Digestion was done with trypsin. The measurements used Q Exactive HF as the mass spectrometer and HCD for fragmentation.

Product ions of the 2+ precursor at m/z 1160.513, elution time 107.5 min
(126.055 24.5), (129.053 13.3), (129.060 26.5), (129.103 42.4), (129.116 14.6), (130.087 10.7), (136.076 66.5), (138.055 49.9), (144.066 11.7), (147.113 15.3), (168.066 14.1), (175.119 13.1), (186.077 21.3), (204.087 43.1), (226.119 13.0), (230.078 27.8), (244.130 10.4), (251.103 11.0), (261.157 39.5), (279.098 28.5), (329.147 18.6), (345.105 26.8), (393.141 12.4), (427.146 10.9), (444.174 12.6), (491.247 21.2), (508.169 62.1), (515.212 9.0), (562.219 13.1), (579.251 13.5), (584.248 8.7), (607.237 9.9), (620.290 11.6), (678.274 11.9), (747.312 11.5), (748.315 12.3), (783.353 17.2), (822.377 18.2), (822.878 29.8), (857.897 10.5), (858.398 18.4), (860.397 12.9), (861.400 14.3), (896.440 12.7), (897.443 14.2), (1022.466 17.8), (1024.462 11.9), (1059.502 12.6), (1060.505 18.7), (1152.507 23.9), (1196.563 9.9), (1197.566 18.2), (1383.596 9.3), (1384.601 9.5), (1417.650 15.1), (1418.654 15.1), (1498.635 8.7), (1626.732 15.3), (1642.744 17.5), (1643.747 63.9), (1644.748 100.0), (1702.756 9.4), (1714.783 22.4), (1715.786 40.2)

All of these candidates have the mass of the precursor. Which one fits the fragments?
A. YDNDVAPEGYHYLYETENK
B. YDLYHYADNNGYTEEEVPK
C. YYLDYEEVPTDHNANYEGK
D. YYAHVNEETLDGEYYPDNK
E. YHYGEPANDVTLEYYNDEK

Answer: A

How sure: 0.99
Peak identities: y1 (147.11), y2 (261.16), y4 (491.25), y5 (620.29), y6 (783.35), y7 (896.44), y8 (1059.50), y9 (1196.56), y13 (1642.74), b2 (279.10), b3 (393.14), b4 (508.17), b5 (607.24), b6 (678.27), y1-H2O (129.10), y1-NH3 (130.09), y2-NH3 (244.13), a2 (251.10), internal NDV (329.15), internal DND (345.11), internal DNDV (444.17), internal PEGYH (584.25), internal PEGYHY (747.31), imm(Y) (136.08), y7 iso1 (897.44)